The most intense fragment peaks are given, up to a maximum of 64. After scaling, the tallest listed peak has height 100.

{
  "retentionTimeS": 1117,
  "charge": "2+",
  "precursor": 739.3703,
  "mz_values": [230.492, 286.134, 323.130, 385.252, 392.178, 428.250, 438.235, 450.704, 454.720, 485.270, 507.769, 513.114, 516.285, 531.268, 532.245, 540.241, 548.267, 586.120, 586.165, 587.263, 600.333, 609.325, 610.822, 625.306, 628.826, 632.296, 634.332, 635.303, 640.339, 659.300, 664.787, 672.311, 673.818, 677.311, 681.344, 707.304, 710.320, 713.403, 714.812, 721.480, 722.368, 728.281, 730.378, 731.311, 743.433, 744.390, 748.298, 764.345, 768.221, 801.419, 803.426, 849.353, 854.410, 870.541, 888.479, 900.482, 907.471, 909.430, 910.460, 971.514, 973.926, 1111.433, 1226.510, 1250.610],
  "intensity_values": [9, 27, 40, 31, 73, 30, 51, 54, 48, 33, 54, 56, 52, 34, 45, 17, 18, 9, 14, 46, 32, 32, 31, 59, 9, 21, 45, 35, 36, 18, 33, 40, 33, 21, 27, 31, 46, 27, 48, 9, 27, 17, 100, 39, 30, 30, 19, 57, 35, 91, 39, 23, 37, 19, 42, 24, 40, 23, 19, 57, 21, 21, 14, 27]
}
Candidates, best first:
  VEYDGLSNSQPLR | 0.98
Modifications: none | Monoisotopic mass: 1476.7209 Da | Mass error: +3.5 ppm | Share of listed intensity explained: 20% | Bonds covered: 7 of 12 | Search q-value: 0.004 | Protein: Uncharacterized protein YdjY (ydjY, P76220) | Position in protein: 37-49
Marked peaks: y3 at 385.25, y5 at 600.33, y7 at 801.42, y9 at 971.51, y11(2+) at 625.31, b3 at 392.18, b6 at 677.31, b7 at 764.35, b6-H2O at 659.30

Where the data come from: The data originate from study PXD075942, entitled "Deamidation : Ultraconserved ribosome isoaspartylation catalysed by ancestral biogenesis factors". Sample from Escherichia coli. Peptides were generated by digestion with trypsin. MS used: timsTOF Pro 2.